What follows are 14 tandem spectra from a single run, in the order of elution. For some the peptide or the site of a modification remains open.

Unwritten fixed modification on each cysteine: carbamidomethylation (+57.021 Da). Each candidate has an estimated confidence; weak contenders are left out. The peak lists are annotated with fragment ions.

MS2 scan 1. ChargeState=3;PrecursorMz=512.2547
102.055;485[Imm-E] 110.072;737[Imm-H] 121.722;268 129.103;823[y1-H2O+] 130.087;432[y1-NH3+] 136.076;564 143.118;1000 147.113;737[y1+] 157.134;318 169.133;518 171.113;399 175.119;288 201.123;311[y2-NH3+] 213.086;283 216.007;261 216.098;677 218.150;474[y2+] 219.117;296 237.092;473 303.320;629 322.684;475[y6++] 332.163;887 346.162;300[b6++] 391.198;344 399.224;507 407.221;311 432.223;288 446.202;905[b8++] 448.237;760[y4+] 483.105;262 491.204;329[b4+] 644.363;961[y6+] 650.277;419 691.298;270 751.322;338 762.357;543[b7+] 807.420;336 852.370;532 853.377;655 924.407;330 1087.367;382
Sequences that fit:
1) DTHHTVAEPVTEAK (99%)
Chemical formula: C65H103N19O24 | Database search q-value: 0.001 | Order not shown by the fragments: D1-H4, T5-V6, P9-V10, T11-E12

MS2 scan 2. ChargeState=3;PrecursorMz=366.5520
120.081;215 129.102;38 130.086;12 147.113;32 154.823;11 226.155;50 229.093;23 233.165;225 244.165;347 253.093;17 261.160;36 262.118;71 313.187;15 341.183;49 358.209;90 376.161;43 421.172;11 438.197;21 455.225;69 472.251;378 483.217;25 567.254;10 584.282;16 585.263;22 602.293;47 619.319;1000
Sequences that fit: no confident match

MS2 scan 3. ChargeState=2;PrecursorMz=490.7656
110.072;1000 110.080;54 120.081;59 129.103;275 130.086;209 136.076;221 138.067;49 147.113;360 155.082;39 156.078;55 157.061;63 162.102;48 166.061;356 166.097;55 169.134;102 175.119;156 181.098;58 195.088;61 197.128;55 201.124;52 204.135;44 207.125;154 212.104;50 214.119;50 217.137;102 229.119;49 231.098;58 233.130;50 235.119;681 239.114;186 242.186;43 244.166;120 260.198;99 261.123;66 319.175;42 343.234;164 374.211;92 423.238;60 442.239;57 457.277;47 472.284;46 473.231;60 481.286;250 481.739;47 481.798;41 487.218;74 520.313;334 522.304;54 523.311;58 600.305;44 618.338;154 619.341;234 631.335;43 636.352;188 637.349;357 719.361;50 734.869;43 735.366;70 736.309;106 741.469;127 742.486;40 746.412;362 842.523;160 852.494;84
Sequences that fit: no reliable match

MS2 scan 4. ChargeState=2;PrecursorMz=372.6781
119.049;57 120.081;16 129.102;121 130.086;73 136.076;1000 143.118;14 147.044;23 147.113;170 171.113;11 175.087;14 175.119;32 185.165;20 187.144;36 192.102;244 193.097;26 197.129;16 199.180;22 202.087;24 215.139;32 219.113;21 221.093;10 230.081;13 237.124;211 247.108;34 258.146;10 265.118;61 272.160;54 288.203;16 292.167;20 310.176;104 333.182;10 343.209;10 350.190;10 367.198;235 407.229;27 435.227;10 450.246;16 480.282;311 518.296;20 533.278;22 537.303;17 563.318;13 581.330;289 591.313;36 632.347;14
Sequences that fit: not identified

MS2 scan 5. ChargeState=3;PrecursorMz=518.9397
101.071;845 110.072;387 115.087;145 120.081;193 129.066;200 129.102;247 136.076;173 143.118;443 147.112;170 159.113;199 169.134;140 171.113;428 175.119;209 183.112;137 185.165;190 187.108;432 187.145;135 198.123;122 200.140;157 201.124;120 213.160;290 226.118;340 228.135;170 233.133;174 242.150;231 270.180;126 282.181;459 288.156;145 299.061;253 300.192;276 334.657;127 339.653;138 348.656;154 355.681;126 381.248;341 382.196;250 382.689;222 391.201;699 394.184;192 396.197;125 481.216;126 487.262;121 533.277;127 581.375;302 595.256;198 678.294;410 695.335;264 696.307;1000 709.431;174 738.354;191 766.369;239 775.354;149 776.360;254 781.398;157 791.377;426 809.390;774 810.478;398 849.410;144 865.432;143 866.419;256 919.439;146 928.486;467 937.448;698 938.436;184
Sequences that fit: unknown

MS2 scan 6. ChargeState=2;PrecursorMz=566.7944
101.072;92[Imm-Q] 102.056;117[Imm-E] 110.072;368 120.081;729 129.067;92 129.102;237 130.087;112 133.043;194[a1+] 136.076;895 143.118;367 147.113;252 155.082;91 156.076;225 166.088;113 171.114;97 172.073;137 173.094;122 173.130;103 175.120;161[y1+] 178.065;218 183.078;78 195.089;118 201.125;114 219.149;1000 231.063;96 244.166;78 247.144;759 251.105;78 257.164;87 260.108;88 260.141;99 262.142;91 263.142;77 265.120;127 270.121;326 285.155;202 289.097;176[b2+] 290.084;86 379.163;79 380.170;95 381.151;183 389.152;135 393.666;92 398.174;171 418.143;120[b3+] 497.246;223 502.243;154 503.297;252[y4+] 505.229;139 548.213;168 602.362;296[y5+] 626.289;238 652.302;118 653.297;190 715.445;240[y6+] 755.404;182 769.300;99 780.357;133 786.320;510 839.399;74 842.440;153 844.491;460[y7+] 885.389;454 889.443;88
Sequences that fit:
1) CQELVTNIR (80%)

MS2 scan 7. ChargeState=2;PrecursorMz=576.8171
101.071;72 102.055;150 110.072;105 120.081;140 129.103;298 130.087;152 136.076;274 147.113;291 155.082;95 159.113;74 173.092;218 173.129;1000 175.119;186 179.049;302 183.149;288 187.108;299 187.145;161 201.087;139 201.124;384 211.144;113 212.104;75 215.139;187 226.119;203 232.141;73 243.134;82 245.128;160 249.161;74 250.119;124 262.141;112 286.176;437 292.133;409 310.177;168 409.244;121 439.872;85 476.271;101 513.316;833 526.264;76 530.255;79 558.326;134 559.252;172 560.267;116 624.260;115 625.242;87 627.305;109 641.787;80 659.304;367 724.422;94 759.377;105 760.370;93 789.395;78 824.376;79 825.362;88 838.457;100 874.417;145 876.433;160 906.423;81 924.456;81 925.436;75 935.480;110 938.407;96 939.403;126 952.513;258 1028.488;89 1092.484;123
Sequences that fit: no peptide assigned

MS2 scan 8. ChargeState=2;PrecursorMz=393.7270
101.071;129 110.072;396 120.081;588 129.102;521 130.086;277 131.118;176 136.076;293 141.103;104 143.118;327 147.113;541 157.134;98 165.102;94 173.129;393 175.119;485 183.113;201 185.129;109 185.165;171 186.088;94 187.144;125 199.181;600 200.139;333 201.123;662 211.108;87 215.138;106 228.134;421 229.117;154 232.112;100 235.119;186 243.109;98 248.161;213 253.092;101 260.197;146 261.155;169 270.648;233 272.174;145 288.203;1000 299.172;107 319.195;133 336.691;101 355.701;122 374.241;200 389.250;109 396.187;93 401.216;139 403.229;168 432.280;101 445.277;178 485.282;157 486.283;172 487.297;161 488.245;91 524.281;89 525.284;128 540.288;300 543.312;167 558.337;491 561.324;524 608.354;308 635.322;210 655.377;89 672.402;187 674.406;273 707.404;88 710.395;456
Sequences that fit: none found

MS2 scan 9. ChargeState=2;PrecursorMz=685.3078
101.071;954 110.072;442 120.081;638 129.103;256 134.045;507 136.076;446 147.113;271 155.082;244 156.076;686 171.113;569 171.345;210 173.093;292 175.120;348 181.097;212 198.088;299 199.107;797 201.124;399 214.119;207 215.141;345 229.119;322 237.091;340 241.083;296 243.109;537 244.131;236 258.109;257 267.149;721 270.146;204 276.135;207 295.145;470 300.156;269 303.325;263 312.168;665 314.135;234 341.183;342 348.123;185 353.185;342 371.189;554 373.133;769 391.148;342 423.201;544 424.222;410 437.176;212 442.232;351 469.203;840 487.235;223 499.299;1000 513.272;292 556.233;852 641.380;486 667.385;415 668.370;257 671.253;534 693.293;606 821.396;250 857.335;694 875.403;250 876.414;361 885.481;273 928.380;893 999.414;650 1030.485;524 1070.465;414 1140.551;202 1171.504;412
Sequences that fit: not identified

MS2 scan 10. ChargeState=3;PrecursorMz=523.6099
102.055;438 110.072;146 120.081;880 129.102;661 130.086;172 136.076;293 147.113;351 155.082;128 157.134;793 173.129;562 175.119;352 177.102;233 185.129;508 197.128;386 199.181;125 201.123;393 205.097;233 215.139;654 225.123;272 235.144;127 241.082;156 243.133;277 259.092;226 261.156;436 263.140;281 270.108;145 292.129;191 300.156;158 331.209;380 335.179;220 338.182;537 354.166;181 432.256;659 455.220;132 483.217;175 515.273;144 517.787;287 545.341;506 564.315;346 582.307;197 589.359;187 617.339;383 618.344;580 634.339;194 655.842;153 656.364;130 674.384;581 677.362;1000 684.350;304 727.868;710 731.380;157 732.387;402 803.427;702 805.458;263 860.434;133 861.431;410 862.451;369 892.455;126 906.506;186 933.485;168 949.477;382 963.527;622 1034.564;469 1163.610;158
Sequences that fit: none found

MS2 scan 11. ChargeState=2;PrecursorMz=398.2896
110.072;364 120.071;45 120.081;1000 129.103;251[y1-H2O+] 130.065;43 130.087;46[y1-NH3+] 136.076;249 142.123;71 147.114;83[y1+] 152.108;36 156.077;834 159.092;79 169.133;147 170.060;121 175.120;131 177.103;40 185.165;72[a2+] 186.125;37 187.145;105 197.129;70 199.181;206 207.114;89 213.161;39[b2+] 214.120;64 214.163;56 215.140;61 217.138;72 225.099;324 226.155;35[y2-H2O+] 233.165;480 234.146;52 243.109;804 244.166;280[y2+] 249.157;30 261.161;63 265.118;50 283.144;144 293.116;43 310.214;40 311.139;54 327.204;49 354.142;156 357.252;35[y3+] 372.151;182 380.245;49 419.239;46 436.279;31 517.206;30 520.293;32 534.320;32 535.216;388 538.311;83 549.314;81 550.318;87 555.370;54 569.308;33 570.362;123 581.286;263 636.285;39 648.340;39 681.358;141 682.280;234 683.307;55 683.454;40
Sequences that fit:
1) VILLIPK (25%)

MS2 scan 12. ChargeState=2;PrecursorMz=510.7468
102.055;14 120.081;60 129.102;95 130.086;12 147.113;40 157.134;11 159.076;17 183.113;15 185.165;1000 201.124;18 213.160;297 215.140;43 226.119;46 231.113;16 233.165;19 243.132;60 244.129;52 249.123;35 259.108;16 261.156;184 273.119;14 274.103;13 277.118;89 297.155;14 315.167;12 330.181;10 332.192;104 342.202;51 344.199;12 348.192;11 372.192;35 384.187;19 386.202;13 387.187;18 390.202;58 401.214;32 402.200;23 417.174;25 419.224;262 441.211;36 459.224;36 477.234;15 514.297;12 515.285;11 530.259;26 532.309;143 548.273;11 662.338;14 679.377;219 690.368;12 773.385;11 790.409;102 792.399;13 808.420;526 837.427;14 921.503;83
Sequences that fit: unknown
Several fragments fit a peptide of similar m/z: VIEFLSANK (2+, m/z 510.79): y1+ 147.113, b2+ 213.160, y2+ 261.156, y3+ 332.192, b3+ 342.202, y4+ 419.224, y5+ 532.309, y6+ 679.377, y7+ 808.420, y8+ 921.503

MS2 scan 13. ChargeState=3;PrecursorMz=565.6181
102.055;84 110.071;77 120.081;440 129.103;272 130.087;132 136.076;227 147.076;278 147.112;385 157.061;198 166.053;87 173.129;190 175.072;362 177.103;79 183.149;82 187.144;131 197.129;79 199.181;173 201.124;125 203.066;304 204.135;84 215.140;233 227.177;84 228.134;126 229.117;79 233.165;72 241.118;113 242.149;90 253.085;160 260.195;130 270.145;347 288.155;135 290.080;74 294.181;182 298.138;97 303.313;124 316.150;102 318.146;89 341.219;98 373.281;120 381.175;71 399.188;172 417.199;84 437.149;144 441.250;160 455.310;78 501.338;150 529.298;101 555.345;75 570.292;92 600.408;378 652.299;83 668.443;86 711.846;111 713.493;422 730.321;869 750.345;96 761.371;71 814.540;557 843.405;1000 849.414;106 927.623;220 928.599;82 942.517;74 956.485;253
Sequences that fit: not identified
Several fragments fit a peptide of similar m/z: SDLTLVQILK (2+, m/z 565.34): y1+ 147.112, b2+ 203.066, y2+ 260.195, b3+ 316.150, y3+ 373.281, b4+ 417.199, y4+ 501.338, y5+ 600.408, y6+ 713.493, y7+ 814.540, y8+ 927.623

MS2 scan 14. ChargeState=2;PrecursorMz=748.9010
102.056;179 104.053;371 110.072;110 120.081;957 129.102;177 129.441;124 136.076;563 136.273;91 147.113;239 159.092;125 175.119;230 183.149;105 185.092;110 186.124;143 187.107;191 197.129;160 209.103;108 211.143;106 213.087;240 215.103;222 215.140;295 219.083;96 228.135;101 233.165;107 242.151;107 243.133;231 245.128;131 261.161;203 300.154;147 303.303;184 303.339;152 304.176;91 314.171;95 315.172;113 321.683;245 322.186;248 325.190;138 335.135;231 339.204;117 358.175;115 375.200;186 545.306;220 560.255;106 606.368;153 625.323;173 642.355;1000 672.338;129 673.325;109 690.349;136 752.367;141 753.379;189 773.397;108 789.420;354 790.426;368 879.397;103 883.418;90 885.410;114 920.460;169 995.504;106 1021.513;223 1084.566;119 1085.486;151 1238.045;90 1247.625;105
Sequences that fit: unknown

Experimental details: Proteolysis was carried out with trypsin. For these spectra the fragmentation method was HCD.